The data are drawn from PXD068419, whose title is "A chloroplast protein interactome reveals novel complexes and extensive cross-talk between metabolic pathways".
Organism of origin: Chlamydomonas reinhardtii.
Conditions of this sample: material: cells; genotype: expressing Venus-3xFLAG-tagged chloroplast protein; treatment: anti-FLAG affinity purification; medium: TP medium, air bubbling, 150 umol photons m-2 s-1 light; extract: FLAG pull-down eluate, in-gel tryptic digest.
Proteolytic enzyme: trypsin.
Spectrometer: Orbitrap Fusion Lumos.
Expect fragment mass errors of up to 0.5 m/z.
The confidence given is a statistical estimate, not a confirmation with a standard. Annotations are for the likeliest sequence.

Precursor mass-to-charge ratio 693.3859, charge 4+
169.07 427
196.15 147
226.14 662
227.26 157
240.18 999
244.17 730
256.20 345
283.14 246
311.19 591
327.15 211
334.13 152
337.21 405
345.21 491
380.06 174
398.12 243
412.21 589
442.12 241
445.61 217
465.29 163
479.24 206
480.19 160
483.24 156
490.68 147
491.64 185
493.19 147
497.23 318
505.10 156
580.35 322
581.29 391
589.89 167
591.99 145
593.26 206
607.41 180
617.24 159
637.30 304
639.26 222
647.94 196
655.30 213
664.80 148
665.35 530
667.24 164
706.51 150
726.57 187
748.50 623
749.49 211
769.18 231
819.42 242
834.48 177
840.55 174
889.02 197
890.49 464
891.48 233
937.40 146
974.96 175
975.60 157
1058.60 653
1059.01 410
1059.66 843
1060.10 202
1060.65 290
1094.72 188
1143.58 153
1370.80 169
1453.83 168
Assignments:
  244.17 y2+ +PK
  412.21 y4+ +PA
  483.24 y5+ +A
  580.35 y6+ +P
  748.50 y8+ +PA
  819.42 y9+ +A
  890.49 y10+ +A
  1058.60 y12+ +PA
  726.57 y16++
  974.96 y21++
  1059.01 y23++ +PA
  345.21 b3+ +EKS
  442.12 b4+ +P
  655.30 b7+ +AAA
  226.14 y2-H2O+
  465.29 y5-H2O+
  240.18 b2-H2O+
  327.15 b3-H2O+
  637.30 b7-H2O+
  749.49 y8+ 13C
  891.48 y10+ 13C
Hits:
  EKSPAAAPAPAKAEPAPKPAAAPAPAPAPK - confident
Precursor mass error: -1.2 ppm
Intensity explained: 45%
Backbone bonds with an ion: 13 of 29
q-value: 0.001
Protein match: Rhodanese domain-containing protein (CHLRE_05g247450v5, A0A2K3DS48)
Residues: 808-837
Taxon: Chlamydomonas reinhardtii
Order taken from the database: E1-S3, P8-A9, P10-E14, P15-K18, P19-A20, P23-A24, P27-A28, P29-K30